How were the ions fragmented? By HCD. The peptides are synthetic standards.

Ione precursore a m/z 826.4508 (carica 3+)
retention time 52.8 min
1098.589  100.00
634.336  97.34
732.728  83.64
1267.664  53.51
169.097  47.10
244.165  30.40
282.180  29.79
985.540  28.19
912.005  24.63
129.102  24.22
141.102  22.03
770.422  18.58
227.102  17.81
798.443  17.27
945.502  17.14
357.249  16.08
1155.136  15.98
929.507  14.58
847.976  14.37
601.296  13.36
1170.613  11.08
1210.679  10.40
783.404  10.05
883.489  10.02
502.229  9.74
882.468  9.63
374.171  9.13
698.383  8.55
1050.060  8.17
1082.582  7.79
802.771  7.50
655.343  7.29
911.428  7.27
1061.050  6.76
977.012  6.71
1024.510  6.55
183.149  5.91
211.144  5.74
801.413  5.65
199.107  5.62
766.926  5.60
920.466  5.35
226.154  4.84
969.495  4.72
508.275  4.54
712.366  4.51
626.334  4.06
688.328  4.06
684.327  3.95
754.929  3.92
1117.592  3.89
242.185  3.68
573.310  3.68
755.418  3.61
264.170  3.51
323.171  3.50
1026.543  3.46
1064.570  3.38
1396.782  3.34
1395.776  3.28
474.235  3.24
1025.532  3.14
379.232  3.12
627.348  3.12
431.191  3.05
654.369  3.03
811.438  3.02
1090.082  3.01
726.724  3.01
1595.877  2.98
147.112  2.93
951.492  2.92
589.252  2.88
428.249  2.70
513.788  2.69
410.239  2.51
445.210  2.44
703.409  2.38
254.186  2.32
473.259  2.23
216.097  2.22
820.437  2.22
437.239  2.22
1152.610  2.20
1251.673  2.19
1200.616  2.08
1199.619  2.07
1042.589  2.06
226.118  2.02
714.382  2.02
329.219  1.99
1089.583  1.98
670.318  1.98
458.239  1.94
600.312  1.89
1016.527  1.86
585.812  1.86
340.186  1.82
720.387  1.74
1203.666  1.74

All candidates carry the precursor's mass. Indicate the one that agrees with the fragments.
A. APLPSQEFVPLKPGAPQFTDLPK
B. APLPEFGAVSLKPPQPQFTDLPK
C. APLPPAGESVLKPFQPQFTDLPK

B, APLPEFGAVSLKPPQPQFTDLPK.

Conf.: 0.98
Peak labels: 129.10 = y(1)-H2O+, 141.10 = a(2)+, 147.11 = y(1)+, 169.10 = b(2)+, 183.15 = internal-PL-CO, 199.11 = internal-PE-CO, 211.14 = internal-PL, 226.12 = internal-PQ, 226.15 = y(2)-H2O+, 227.10 = internal-PE, 242.19 = internal-LK, 244.17 = y(2)+, 254.19 = a(3)+, 264.17 = b(3)-H2O+, 282.18 = b(3)+, 323.17 = internal-PPQ, 329.22 = internal-SLK, 340.19 = internal-LPE, 357.25 = y(3)+, 374.17 = internal-PEF, 379.23 = b(4)+, 431.19 = internal-PEFG, 437.24 = internal-PLPE, 473.26 = y(8)++, 474.24 = internal-PQFT, 502.23 = internal-PEFGA, 508.28 = b(5)+, 585.81 = y(10)++, 601.30 = internal-PEFGAV, 627.35 = a(6)+, 634.34 = y(11)++, 654.37 = b(13)++, 655.34 = b(6)+, 698.38 = y(12)++, 712.37 = b(7)+, 720.39 = y(6)+, 732.73 = y(20)+++, 754.93 = y(13)++, 766.93 = b(15)++, 770.42 = y(21)+++, 783.40 = b(8)+, 798.44 = y(14)++, 802.77 = y(22)+++, 847.98 = y(15)++, 882.47 = b(9)+, 883.49 = y(16)++, 912.01 = y(17)++, 945.50 = y(8)+, 951.49 = b(10)-H2O+, 969.50 = b(10)+, 985.54 = y(18)++, 1050.06 = y(19)++, 1061.05 = b(20)++, 1064.57 = b(11)-H2O+, 1082.58 = b(11)+, 1089.58 = y(20)-H2O++, 1090.08 = y(20)-NH3++, 1098.59 = y(20)++, 1117.59 = b(21)++, 1152.61 = y(10)-H2O+, 1155.14 = y(21)++, 1170.61 = y(10)+, 1210.68 = b(12)+, 1267.66 = y(11)+, 1595.88 = y(14)+